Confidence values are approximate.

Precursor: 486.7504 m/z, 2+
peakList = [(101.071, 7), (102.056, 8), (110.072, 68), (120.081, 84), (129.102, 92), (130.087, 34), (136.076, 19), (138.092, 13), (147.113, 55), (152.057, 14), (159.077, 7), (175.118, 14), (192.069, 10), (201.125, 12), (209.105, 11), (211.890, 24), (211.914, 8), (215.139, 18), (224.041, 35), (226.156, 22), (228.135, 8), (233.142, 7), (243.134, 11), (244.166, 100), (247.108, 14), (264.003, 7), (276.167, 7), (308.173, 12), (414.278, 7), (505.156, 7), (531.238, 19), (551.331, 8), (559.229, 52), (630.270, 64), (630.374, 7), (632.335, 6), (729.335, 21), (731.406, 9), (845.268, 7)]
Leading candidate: (-17.03)-QYFHAVPK
Confidence: almost certain
PTMs: cyclisation to pyroglutamate on the N-terminus
Theoretical neutral mass: 971.4865 Da
Matched intensity: 75%
Bond coverage: 5 of 7
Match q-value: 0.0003
Protein: Protein hit (hit, O07513)
Residues the ladder does not order: Q1-F3
Peaks accounted for:
mz,ion
101.071,immonium Q
110.072,immonium H
120.081,immonium F
129.102,y1-H2O
130.087,y1-NH3
136.076,immonium Y
147.113,y1
209.105,int HA
226.156,y2-H2O
244.166,y2
247.108,a2
276.167,y5²⁺
308.173,int HAV
414.278,y4
531.238,a4
551.331,y5
559.229,b4
630.270,b5
729.335,b6

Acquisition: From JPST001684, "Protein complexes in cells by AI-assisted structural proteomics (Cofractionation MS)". Source species: Bacillus subtilis subsp. subtilis str. 168. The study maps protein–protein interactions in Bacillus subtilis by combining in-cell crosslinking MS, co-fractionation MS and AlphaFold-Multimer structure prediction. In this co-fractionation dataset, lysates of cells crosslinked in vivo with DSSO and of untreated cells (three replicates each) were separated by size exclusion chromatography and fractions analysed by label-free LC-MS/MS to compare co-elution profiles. Sample details: strain: 168. The protease here was trypsin. Data acquired on Q Exactive.